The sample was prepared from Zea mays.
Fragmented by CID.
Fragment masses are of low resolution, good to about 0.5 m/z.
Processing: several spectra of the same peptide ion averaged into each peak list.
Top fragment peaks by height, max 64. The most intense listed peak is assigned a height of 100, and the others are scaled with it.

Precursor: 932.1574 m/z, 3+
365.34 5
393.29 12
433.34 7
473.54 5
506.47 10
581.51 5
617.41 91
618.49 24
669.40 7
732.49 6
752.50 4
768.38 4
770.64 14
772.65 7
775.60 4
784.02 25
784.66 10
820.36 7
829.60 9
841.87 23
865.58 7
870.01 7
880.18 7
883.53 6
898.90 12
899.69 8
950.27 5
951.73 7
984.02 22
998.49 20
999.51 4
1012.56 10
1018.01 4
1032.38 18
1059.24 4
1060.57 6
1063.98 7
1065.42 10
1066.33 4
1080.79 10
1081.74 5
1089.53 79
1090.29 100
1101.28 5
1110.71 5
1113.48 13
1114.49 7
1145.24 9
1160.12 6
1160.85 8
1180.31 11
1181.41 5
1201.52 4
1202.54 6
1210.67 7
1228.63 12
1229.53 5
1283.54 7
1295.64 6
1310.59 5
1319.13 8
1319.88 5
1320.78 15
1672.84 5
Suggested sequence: (tmt)-YIYTIDDDC(cam)FVAK(tmt)DPSGK(tmt)
Match confidence: 99%
PTMs: a TMT 6/10/11-plex tag on the N-terminus, carbamidomethylation on C9, a TMT 6/10/11-plex tag on K13 and a TMT 6/10/11-plex tag on K18 | Formula: C118[13C]12H199N24[15N]3O38S | Theoretical neutral mass: 2793.4504 Da | Protein: Probable UDP-arabinopyranose mutase 1 (UPTG, P80607) | Location: 105-122
Matched peaks:
365.34 → a1
393.29 → b1
433.34 → y2
506.47 → b2
617.41 → y4
618.49 → y4 iso1
669.40 → b3
732.49 → y5
752.50 → b4-H2O
768.38 → b10(2+)
770.64 → b4
784.02 → y10(2+)
841.87 → y11(2+)
865.58 → b5-H2O
883.53 → b5
898.90 → y12(2+)
998.49 → b6
999.51 → b6 iso1
1032.38 → b13(2+)
1080.79 → b14-H2O(2+)
1089.53 → b14(2+) or y6
1113.48 → b7
1114.49 → b7 iso1
1145.24 → y16(2+)
1160.85 → y7
1228.63 → b8
1229.53 → b8 iso1